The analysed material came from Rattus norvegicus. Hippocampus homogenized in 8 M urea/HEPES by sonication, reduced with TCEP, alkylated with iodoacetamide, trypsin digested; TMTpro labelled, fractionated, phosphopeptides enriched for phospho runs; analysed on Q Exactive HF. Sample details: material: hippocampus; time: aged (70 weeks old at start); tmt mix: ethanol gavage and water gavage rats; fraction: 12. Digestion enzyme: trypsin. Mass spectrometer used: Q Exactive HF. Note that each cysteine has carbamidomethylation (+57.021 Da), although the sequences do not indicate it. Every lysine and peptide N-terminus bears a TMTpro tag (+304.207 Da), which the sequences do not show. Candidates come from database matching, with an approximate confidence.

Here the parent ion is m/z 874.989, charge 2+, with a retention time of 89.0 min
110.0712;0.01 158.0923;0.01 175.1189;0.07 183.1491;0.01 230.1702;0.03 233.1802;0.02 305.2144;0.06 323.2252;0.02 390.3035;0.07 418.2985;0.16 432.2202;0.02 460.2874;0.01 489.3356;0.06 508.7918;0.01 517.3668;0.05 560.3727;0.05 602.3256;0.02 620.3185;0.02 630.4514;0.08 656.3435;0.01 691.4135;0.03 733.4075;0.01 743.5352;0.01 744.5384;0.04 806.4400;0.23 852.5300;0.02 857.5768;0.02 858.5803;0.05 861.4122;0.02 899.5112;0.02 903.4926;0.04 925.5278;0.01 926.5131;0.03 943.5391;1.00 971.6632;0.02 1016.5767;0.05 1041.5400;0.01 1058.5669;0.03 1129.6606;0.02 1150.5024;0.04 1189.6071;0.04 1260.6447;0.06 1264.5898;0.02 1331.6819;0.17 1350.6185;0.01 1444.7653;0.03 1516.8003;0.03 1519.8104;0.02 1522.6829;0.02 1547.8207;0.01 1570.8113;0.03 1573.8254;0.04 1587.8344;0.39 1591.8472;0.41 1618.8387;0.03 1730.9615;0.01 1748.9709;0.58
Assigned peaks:
y1	175.1189
y4	460.2874
y5	620.3185
y6	733.4075
y8	943.5391
y9	1058.5669
y10	1189.6071
y11	1260.6447
y12	1331.6819
b1	418.2985
b2	489.3356
b3	560.3727
b4	691.4135
b5	806.4400
b6	903.4926
b7	1016.5767
b8	1129.6606
y1-17	158.0923
y8-18	925.5278
y8-17	926.5131
y9-17	1041.5400
a1	390.3035
p	1748.9709
internal PIICTA	656.3435
tag ion	305.2144
Ranking:
1. IAAMDPIICTALR (0.99)
Formula: C70[13C]7H134N18[15N]2O21S2
Calculated mass: 1747.9649 Da
Share of listed intensity explained: 64%
Bond coverage: 10 of 12
Protein's organism: Rattus norvegicus